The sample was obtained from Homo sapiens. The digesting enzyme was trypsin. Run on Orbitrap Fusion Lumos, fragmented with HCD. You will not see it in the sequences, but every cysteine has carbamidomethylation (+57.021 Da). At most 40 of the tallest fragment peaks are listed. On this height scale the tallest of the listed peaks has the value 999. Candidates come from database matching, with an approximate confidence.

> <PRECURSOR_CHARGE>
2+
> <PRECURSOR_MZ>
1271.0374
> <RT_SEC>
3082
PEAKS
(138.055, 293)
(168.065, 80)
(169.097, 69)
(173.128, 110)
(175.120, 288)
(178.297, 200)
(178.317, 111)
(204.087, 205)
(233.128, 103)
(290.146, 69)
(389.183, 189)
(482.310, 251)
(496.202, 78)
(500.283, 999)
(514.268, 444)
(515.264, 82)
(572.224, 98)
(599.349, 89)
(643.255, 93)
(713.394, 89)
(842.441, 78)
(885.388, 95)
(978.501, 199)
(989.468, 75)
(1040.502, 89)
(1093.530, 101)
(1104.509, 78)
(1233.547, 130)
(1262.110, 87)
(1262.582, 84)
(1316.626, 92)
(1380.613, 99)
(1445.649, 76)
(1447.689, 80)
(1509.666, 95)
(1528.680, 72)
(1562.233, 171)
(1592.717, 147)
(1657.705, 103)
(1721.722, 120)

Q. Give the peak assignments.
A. b2 at 169.097, y1 at 175.120, y2 at 290.146, b5-18 at 496.202, y4 at 500.283, PESEE internal at 572.224, y5 at 599.349, b6 at 643.255, y6 at 713.394, y7 at 842.441, b8 at 885.388, y8 at 989.468, y9-64 at 1040.502, y9 at 1104.509, y10 at 1233.547, y11 at 1380.613, y12-64 at 1445.649, y12 at 1509.666

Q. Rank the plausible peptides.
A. APESEELEM(+15.99)EFEDM(+15.99)ENVPLDR
Confidence: firm

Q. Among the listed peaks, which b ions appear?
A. b2, b6 and b8.